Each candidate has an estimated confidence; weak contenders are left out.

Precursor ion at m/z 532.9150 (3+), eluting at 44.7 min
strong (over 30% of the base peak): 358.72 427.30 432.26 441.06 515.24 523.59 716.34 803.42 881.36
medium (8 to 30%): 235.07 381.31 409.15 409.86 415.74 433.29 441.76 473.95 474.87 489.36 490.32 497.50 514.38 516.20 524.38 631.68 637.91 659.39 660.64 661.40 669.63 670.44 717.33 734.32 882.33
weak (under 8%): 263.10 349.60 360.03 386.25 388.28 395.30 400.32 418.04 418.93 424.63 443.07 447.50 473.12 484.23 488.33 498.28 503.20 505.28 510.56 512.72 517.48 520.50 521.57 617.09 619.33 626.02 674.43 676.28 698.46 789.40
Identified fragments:
619.33  y5
716.34  y6 +P
358.72  y6++
432.26  y7++ +F
734.32  b6
881.36  b7 +F
441.06  b7++
717.33  y6 13C
882.33  b7 13C
Ranking:
  SDRDM(+15.99)LFPETVDR	98%
Molecular formula: C66H105N19O25S
Calculated monoisotopic mass: 1595.7250 Da
Error: -1.1 ppm
Bond coverage: 3 of 12
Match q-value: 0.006
Measured neutral mass: 1595.723 Da
Stretches of unproven order: S1-L6, E9-R13

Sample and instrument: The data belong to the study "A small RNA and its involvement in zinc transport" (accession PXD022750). This sample is of Haloferax volcanii origin. For digestion, trypsin was used. Run on LTQ Orbitrap Velos, fragmented with CID. Fragment m/z values are accurate only to about 0.5.